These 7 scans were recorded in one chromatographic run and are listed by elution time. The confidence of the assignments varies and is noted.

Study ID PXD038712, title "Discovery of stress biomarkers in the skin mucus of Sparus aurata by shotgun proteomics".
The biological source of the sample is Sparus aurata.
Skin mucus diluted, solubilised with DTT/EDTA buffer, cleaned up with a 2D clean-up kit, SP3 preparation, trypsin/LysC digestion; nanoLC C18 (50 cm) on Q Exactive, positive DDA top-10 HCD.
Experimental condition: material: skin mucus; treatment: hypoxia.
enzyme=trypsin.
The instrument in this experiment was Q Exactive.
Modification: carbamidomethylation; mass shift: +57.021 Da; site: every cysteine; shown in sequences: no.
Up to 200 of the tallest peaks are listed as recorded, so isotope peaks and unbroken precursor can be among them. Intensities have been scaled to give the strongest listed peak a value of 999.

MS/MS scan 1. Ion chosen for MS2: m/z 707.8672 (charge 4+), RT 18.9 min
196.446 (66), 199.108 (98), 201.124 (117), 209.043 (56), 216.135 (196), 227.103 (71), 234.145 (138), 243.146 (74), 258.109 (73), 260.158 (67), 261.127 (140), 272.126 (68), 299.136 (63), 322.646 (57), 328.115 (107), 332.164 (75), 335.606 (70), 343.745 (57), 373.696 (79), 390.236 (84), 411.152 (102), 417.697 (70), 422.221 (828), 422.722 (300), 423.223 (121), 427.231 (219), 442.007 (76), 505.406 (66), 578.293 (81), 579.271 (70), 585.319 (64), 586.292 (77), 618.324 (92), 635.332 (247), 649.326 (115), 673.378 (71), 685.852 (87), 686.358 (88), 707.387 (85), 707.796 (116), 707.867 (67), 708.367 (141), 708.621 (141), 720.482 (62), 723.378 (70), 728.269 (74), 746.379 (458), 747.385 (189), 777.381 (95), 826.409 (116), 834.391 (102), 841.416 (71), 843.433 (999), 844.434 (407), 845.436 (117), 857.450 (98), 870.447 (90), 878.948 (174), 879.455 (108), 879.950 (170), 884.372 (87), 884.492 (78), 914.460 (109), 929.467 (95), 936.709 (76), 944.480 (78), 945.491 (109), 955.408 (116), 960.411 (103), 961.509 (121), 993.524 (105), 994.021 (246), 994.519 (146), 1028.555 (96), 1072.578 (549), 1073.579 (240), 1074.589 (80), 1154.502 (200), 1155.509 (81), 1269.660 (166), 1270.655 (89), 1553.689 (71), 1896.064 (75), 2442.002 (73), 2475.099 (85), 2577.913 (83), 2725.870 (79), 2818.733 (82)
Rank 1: TSTTARPAASKPTSTTPSGGKPPASQTSR
Certainty: fairly high
Annotation: 199.108 -> internal PT | 216.135 -> internal SK | 243.146 -> internal GGK | 272.126 -> b3-H2O | 299.136 -> internal PSGG | 373.696 -> y7++ | 422.221 -> y8++ | 422.722 -> y8++ isotope | 423.223 -> y8++ 2nd isotope | 427.231 -> internal PSGGK | 578.293 -> y5 | 585.319 -> b12++ | 586.292 -> y18+++ | 618.324 -> b6 | 635.332 -> y13++ | 649.326 -> y6 | 685.852 -> y14++ | 686.358 -> y14++ isotope | 707.867 -> precursor++++ | 746.379 -> y7 | 747.385 -> y7 isotope | 826.409 -> y8-NH3 | 843.433 -> y8 | 844.434 -> y8 isotope | 845.436 -> y8 2nd isotope | 857.450 -> b9 | 870.447 -> y18-NH3++ | 878.948 -> y18++ | 879.455 -> y18++ isotope | 879.950 -> y18++ 2nd isotope | 929.467 -> b20++ | 944.480 -> b10 | 993.524 -> b21++ | 994.021 -> b21++ isotope | 994.519 -> b21++ 2nd isotope | 1028.555 -> y10 | 1072.578 -> b11 | 1073.579 -> b11 isotope | 1074.589 -> b11 2nd isotope | 1269.660 -> y13 | 1270.655 -> y13 isotope

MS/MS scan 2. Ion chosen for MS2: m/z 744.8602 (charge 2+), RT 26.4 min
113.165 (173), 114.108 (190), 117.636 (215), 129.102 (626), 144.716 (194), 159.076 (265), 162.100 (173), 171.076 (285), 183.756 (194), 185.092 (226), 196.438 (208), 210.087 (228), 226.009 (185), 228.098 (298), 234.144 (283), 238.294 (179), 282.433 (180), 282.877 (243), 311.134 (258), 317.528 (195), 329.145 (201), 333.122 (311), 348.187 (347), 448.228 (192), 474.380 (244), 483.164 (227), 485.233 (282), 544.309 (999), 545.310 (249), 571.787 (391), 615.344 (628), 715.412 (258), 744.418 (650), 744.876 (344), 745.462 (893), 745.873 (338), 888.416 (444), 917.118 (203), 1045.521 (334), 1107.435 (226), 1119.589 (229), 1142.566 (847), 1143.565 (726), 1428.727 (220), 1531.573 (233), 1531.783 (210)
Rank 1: ASSTPSEDVAPVGGSK
Certainty: fairly high
Annotation: 129.102 -> y1-H2O | 159.076 -> b2 | 228.098 -> b3-H2O | 234.144 -> y2 | 329.145 -> b4-H2O | 348.187 -> y4 | 544.309 -> y6 | 545.310 -> y6 isotope | 571.787 -> y12++ | 615.344 -> y7 | 1045.521 -> y11 | 1142.566 -> y12 | 1143.565 -> y12 isotope

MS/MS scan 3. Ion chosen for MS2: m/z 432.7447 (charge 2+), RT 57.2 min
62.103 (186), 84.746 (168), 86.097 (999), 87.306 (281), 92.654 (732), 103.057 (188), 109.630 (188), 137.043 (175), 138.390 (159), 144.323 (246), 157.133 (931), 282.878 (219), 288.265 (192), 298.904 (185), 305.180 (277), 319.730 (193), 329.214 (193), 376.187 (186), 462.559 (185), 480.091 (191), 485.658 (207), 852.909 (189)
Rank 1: FIDIASAK
Certainty: fairly high
Annotation: 86.097 -> immonium L/I | 305.180 -> y3 | 376.187 -> b3

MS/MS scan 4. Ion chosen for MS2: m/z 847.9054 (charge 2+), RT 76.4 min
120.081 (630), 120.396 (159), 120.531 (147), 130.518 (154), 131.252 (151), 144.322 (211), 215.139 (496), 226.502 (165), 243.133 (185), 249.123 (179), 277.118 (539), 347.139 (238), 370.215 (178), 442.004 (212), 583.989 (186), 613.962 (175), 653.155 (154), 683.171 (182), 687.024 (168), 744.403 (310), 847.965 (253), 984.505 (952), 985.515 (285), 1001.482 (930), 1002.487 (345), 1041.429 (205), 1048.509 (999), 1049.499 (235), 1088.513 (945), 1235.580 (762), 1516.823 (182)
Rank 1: MSQLFSPCPNTGISR
Certainty: fairly high
Annotation: 120.081 -> immonium F | 347.139 -> b3 | 744.403 -> y7 | 1001.482 -> y9 | 1002.487 -> y9 isotope | 1088.513 -> y10 | 1235.580 -> y11

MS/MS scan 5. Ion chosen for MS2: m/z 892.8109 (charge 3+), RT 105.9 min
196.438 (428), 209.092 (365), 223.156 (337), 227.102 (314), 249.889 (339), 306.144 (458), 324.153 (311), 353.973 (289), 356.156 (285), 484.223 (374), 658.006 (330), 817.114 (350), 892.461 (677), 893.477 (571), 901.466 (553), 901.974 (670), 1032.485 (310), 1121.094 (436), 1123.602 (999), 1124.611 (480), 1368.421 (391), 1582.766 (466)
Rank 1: EPPIPEVLPQPDAGLPMAAAGRPGPAK
Certainty: low
Annotation: 209.092 -> b2-H2O | 227.102 -> b2 | 306.144 -> b3-H2O | 324.153 -> b3 | 901.466 -> y19++ | 901.974 -> y19++ isotope | 1123.602 -> y12 | 1124.611 -> y12 isotope

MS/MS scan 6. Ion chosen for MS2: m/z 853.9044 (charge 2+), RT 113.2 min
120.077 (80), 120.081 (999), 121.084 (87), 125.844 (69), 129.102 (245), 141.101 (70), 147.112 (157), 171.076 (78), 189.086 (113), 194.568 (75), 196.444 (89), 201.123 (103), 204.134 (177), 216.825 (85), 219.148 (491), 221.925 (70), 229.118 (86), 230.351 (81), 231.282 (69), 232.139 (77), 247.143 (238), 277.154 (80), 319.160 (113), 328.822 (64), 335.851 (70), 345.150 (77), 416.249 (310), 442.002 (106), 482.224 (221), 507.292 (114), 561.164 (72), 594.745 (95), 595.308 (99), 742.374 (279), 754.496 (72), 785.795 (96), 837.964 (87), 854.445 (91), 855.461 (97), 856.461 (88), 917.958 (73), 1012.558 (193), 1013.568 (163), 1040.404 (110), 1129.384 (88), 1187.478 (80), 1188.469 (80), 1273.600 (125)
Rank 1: FVTSGGDGMIFIYDGK
Certainty: fairly high
Annotation: 120.081 -> immonium F | 121.084 -> immonium F isotope | 129.102 -> y1-H2O | 147.112 -> y1 | 171.076 -> internal TS-H2O | 189.086 -> internal TS | 201.123 -> internal VT | 204.134 -> y2 | 219.148 -> a2 | 247.143 -> b2 | 277.154 -> internal IY | 319.160 -> y3 | 482.224 -> y4 | 595.308 -> y5 | 742.374 -> y6

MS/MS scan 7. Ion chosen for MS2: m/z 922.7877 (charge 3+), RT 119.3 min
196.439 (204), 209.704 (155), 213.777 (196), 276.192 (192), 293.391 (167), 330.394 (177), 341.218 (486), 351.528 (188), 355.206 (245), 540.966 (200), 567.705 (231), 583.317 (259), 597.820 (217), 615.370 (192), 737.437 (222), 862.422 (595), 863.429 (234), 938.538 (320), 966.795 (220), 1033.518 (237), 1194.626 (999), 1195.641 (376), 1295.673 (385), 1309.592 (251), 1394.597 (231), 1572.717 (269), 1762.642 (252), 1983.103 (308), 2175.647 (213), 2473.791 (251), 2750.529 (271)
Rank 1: MRQFEAVYGNQFTPCQLLLDHAK
Certainty: low
Annotation: 355.206 -> y3 | 583.317 -> y5 | 597.820 -> y10++ | 862.422 -> b7 | 863.429 -> b7 isotope | 1194.626 -> y10 | 1295.673 -> y11 | 1572.717 -> b13